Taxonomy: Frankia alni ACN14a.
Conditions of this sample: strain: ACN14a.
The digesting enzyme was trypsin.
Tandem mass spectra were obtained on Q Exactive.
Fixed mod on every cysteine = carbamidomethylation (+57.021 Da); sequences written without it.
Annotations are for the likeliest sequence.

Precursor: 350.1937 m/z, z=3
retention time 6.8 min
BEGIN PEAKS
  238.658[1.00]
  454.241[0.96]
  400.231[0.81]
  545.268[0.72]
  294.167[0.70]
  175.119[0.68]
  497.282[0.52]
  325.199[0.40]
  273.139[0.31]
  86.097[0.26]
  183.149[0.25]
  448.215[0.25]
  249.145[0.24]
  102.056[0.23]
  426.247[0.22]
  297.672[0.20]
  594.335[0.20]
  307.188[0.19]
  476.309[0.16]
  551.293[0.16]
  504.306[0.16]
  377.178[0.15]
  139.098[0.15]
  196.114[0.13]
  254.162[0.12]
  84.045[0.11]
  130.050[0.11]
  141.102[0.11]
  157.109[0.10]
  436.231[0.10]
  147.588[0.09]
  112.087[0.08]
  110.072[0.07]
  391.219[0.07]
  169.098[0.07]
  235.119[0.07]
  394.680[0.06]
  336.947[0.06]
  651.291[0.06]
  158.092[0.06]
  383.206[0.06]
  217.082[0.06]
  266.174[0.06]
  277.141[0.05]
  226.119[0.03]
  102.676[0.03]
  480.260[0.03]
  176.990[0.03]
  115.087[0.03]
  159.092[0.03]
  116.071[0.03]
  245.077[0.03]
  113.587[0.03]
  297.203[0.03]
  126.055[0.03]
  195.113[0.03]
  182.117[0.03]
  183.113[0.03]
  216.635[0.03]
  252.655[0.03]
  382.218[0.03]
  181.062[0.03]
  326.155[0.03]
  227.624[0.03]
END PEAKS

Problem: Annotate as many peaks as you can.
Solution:
| m/z | ion |
|---|---|
| 175.119 | y1 |
| 377.178 | y3 |
| 448.215 | y4 |
| 545.268 | y5 |
| 273.139 | y5 2+ |
| 294.167 | b2 |
| 147.588 | b2 2+ |
| 391.219 | b3 |
| 196.114 | b3 2+ |
| 504.306 | b4 |
| 252.655 | b4 2+ |
| 157.109 | y1-H2O |
| 158.092 | y1-NH3 |
| 277.141 | b2-NH3 |
| 266.174 | a2 |
| 476.309 | a4 |
| 86.097 | imm. L/I |
| 110.072 | imm. H |
| 112.087 | imm. R-NH3 |

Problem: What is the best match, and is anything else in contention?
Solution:
#1 RHPLPASDR	very strong